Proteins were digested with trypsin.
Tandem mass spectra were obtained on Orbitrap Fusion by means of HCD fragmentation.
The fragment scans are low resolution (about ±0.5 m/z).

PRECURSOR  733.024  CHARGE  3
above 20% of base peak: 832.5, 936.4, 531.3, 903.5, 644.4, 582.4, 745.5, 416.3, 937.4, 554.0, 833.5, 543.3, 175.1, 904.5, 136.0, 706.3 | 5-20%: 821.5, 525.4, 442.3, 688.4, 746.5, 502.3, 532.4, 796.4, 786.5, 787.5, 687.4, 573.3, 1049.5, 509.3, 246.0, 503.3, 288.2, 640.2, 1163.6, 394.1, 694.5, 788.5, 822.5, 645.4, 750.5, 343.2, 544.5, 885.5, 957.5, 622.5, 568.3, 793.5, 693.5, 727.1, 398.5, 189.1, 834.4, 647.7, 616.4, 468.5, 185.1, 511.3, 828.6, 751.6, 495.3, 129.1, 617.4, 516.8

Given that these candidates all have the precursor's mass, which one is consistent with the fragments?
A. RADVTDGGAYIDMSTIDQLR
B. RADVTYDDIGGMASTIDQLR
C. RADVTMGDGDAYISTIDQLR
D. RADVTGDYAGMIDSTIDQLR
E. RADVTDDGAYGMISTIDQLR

The answer is B, RADVTYDDIGGMASTIDQLR. Count of matched b and y ions: 14 for A, 23 for B, 15 for C, 13 for D and 13 for E.

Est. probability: 99%
Annotation: 129.1 = a1, 136.0 = imm(Y), 175.1 = y1, 288.2 = y2, 343.2 = b3, 416.3 = y3, 442.3 = b4, 525.4 = b9²⁺ or b5-H2O, 531.3 = y4, 532.4 = y4 iso1, 543.3 = b5, 554.0 = b10²⁺, 573.3 = b11-H2O²⁺, 582.4 = b11²⁺, 622.5 = y12-H2O²⁺, 644.4 = y5, 645.4 = y5 iso1, 688.4 = b6-H2O, 706.3 = b6, 745.5 = y6, 821.5 = b7, 822.5 = b7 iso1, 832.5 = y7, 833.5 = y7 iso1, 885.5 = y8-H2O, 903.5 = y8, 904.5 = y8 iso1, 936.4 = b8, 937.4 = b8 iso1, 1049.5 = b9, 1163.6 = b11